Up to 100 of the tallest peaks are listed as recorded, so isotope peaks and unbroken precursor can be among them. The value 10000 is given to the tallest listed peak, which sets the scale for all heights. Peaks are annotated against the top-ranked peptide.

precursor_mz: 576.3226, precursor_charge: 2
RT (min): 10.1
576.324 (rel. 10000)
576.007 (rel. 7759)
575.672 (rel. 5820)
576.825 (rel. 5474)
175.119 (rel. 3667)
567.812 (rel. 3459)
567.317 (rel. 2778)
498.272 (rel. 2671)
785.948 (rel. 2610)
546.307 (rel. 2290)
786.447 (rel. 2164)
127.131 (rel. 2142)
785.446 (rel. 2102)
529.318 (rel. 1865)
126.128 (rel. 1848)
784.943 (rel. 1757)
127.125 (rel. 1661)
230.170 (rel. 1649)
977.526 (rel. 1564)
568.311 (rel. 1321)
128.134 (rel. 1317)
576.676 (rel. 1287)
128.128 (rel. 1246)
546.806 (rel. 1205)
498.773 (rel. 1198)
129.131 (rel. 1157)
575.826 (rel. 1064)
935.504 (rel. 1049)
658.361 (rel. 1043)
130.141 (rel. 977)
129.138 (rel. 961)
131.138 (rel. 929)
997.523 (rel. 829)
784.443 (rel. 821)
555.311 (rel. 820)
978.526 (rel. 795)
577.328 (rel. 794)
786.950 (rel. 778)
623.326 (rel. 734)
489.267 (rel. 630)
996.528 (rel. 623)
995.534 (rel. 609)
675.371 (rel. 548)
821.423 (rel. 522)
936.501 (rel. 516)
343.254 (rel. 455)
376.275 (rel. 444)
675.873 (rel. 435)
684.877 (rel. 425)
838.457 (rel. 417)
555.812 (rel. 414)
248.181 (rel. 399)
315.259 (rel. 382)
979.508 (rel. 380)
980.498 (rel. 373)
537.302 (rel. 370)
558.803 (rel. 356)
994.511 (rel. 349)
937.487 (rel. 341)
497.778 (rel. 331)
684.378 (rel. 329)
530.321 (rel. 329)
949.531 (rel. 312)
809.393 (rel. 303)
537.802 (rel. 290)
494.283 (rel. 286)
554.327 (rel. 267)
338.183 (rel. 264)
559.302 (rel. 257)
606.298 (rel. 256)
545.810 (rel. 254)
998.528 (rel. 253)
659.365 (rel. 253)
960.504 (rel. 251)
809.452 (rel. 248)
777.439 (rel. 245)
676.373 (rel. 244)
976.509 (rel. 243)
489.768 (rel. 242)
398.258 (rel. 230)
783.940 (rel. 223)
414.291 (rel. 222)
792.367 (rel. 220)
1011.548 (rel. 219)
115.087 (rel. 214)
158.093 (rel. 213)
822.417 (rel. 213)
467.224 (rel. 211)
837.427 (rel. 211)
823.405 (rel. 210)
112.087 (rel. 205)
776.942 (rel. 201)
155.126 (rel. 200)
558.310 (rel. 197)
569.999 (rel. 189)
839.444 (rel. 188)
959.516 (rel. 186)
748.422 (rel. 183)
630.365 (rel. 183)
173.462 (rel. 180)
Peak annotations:
| m/z | ion |
|---|---|
| 175.12 | y1 |
| 494.28 | y3 |
| 623.33 | y4 |
| 809.39 | y6 |
| 343.25 | b1 |
| 414.29 | b2 |
| 529.32 | b3 |
| 658.36 | b4 |
| 821.42 | b5 |
| 977.53 | b6 |
| 489.27 | b6++ |
| 158.09 | y1-NH3 |
| 606.30 | y4-NH3 |
| 792.37 | y6-NH3 |
| 959.52 | b6-H2O |
| 960.50 | b6-NH3 |
| 315.26 | a1 |
| 630.37 | a4 |
| 949.53 | a6 |
| 567.32 | parent-H2O++ |
| 567.81 | parent-NH3++ |
| 576.32 | parent++ |
| 112.09 | R-NH3 immonium |
| 230.17 | intact tag |
| 126.13 | reporter |
| 127.13 | reporter |
| 127.13 | reporter |
| 128.13 | reporter |
| 128.13 | reporter |
| 129.13 | reporter |
| 129.14 | reporter |
| 130.14 | reporter |
| 131.14 | reporter |
| 489.77 | b6++ M+1 |
| 530.32 | b3 M+1 |
| 568.31 | parent-NH3++ M+1 |
| 576.83 | parent++ M+1 |
| 577.33 | parent++ M+2 |
| 659.37 | b4 M+1 |
| 978.53 | b6 M+1 |
Candidate: (tmt)-IADEYRR (0.99)
Modified residues: a TMT 6/10/11-plex tag on the N-terminus; Elemental formula: C47[13C]4H83N14[15N]O15; Calculated mass: 1150.6298 Da; Bond coverage: 6 of 6; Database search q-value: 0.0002; Organism: Chaetomium thermophilum

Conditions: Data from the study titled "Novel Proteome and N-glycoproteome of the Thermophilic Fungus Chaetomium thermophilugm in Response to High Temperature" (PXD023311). Sample origin: Thermochaetoides thermophila. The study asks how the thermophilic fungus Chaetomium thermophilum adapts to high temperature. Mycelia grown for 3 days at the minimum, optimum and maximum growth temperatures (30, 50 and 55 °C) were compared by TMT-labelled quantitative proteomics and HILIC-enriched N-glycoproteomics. Sample details: strain: CGMCC 3.17990; material: mycelium; medium: CCM medium; time: 3 days growth; temperature: 30, 50 and 55 °C mixed in one TMT set; fraction: 15. The digest was prepared with trypsin. Spectra were acquired by HCD fragmentation; the instrument was Q Exactive Plus.